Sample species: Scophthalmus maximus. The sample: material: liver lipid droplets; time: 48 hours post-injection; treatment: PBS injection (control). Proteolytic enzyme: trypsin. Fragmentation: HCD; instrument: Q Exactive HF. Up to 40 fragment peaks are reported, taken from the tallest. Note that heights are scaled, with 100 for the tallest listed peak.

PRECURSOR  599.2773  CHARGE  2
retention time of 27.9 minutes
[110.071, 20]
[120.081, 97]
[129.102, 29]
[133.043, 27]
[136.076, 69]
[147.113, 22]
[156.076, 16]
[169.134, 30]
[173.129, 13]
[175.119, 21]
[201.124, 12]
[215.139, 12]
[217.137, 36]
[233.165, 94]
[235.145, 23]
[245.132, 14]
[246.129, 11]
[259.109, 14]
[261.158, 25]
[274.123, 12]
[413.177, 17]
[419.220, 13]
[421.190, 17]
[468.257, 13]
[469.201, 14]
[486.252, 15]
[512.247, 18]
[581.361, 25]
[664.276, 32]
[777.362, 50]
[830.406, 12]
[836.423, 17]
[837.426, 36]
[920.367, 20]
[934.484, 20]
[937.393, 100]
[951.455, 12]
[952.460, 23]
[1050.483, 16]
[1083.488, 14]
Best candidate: FLC(cam)LEDESGK - 0.99
Chemical formula: C51H80N12O19S | Precursor error: +1.4 ppm | Share of listed intensity explained: 52% | Bond coverage: 5 of 9 | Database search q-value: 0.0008 | Measured neutral mass: 1196.540 Da | Specificity: one end was not made by the enzyme | Order taken from the database: E5-G9
Ions assigned: 120.081 F immonium, 129.102 y1-H2O, 133.043 C(cam) immonium, 147.113 y1, 233.165 a2, 246.129 internal LC(cam)-CO, 261.158 b2, 274.123 internal LC(cam), 421.190 b3, 469.201 y8^2, 664.276 y6, 777.362 y7, 920.367 y8-NH3, 937.393 y8, 1050.483 y9